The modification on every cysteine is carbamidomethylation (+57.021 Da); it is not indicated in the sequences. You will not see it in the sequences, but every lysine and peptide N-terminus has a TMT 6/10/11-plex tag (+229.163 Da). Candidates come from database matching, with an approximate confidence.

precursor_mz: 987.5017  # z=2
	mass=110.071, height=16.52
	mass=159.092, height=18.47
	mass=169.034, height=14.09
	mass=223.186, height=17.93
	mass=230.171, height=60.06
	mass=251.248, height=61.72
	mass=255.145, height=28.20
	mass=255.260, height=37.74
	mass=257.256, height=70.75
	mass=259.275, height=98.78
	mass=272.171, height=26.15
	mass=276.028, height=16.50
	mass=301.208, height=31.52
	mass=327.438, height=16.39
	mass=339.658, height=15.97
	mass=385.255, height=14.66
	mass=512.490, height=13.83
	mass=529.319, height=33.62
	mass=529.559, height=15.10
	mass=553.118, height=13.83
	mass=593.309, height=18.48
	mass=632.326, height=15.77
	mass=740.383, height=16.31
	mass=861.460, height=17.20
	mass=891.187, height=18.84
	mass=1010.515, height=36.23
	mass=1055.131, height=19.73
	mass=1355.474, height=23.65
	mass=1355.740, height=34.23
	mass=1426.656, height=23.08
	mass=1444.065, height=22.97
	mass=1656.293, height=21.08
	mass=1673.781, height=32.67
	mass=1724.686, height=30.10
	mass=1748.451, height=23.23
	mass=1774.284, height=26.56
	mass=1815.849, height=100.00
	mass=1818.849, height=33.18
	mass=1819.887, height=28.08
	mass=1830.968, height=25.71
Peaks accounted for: 272.171 -> y2+ +PR | 385.255 -> y3+ +L | 1673.781 -> y13+ | 301.208 -> b1+ +A | 593.309 -> b3+ +YE | 740.383 -> b4+ +F | 1010.515 -> b7+ +VGN | 255.145 -> y2-NH3+ | 159.092 -> immonium W | 230.171 -> whole tag
Leading candidate: AYEFVGNWETYLPR
Match probability: 0.99
Mods: only the fixed ones
Molecular formula: C91[13C]4H133N20[15N]O25
Monoisotopic mass: 1972.9886 Da
Error: +0.1 ppm
Intensity explained: 24%
Protein: Sulfotransferase domain-containing protein (MGAL_10B039378, A0A8B6GB56)
Protein positions: 147-160
Stretches of unproven order: Y2-E3, V5-N7, W8-Y11, P13-R14

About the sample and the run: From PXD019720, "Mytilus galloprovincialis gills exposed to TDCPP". Organism of origin: Mytilus galloprovincialis. The sample: run type: fraction series; material: gills; mixed conditions: control, solvent control (acetone) and TDCPP 10 µg/L at 7 and 28 days; extract: high pH reversed-phase peptide fraction; fraction: fraction 6. For digestion, trypsin was used. Tandem mass spectra were obtained on LTQ Orbitrap Elite.